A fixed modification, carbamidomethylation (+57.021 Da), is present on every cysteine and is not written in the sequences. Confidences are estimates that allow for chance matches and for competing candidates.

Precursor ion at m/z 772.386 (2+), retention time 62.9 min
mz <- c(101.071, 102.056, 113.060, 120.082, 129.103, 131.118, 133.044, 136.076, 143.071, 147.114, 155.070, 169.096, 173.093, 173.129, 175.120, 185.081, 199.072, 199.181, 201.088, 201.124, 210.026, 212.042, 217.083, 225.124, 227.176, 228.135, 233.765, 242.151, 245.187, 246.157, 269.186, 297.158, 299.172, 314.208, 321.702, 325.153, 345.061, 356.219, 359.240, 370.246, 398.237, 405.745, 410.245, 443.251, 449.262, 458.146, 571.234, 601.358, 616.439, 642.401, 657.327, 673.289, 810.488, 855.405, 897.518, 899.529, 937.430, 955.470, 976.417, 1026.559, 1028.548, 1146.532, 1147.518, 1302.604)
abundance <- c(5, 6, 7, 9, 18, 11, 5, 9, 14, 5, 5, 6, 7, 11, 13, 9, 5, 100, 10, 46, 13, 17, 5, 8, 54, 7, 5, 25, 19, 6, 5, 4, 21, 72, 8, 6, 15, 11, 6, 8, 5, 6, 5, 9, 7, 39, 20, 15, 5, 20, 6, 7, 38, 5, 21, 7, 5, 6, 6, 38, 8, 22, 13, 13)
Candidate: LQGVGLEEDEDLAR
Probability correct: 0.90
Elemental formula: C64H106N18O26
Calculated mass: 1542.7526 Da
Matched intensity: 15%
Cleavages seen: 7 of 13
From protein: Uncharacterized protein (AXG93_3049s1000, A0A176VI04)
Taxon: Marchantia polymorpha
Order not shown by the fragments: L1-Q2, G5-L6, E7-D11
Fragment matches: 242.15: b2; 1146.53: y10; 299.17: b3; 1302.60: y12; 175.12: y1; 370.25: a4; 225.12: b2-NH3; 976.42: y8; 102.06: imm(E); 359.24: y3; 246.16: y2; 398.24: b4; 101.07: imm(Q)

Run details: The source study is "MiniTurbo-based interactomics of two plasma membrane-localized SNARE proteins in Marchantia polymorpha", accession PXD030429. The sample comes from Marchantia polymorpha. Protease for the digest: trypsin. Setup: Q Exactive, HCD.